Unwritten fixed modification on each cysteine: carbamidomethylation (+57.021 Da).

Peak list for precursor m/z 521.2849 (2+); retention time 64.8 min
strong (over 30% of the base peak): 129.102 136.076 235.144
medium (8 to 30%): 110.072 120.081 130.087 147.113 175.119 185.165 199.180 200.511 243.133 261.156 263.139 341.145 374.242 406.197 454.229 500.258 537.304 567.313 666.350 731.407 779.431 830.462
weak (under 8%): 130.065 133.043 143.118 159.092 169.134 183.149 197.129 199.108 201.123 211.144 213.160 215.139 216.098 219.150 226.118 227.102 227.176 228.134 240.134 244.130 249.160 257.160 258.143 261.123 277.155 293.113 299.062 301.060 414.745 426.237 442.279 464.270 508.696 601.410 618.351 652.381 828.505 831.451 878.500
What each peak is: 147.11 = y1 +K, 261.16 = y2 +N, 374.24 = y3 +I, 537.30 = y4 +Y, 666.35 = y5 +E, 779.43 = y6 +I, 878.50 = y7 +V, 263.14 = b2 +YV, 129.10 = y1-H2O, 130.09 = y1-NH3, 244.13 = y2-NH3, 235.14 = a2, 185.17 = internal VI-CO, 213.16 = internal VI, 215.14 = internal IE-CO, 228.13 = internal IN, 243.13 = internal IE, 249.16 = internal YI-CO, 277.16 = internal YI, 293.11 = internal EY, 406.20 = internal IEY, 136.08 = imm. Y
Best candidate: YVIEYINK
Match confidence: confident, 99%
PTMs: none | Monoisotopic mass: 1040.5542 Da | Mass error: +1.0 ppm | Share of listed intensity explained: 62% | Bonds covered: 7 of 7 | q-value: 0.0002 | Neutral mass: 1040.555 Da

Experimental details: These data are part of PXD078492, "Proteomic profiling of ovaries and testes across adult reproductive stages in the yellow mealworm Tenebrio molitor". Species: Tenebrio molitor. Gonad proteins digested to peptides; EASY-nLC 1200 with C18 trap and 15 cm analytical column, 120-min gradient, Q Exactive HF, data-dependent acquisition. The protease used was trypsin. Fragmentation: HCD; instrument: Q Exactive HF.